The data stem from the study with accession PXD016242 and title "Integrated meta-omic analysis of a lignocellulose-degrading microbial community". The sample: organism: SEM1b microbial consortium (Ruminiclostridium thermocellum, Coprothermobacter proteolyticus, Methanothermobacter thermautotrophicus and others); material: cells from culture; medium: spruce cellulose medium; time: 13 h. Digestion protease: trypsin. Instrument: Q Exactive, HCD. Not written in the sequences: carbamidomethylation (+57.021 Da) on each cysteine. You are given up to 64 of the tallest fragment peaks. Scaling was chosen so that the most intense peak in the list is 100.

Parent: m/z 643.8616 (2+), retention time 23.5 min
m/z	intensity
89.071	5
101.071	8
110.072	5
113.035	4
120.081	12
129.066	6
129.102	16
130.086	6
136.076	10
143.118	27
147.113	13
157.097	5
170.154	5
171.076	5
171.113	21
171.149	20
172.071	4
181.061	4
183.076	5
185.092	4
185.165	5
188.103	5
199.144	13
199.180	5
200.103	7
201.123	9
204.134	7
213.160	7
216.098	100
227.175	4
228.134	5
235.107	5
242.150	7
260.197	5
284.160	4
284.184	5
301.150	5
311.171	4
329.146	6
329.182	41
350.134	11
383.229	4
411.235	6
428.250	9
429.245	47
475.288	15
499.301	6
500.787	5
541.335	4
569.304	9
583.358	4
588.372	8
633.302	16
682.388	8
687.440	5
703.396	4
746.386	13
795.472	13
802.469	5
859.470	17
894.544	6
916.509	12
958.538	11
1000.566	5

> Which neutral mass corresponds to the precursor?
In daltons, 1285.709, from (m/z − 1.00728) × 2.

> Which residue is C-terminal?
K, lysine.

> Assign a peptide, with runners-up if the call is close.
TNIVLIGM[+15.9949]PGAGK
Probability correct: 0.99
Not ruled out: none found

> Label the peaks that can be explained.
101.071 = GA-CO internal, 129.066 = GA internal, 129.102 = y1-H2O, 130.086 = y1-NH3, 143.118 = IG-CO internal, 147.113 = y1, 171.113 = IG internal, 185.165 = IV-CO internal, 188.103 = a2, 199.180 = LI-CO internal, 204.134 = y2, 213.160 = IV internal, 216.098 = b2, 227.175 = LI internal, 228.134 = NI internal, 311.171 = b3-H2O, 329.182 = b3, 428.250 = b4, 429.245 = y5, 541.335 = b5, 569.304 = y7-CH4SO, 633.302 = y7, 682.388 = y8-CH4SO, 746.386 = y8, 795.472 = y9-CH4SO, 859.470 = y9, 894.544 = y10-CH4SO, 958.538 = y10

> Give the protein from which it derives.
Shikimate kinase (aroK, A3DI60, Acetivibrio thermocellus), residues 4 to 16.

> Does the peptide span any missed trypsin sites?
None.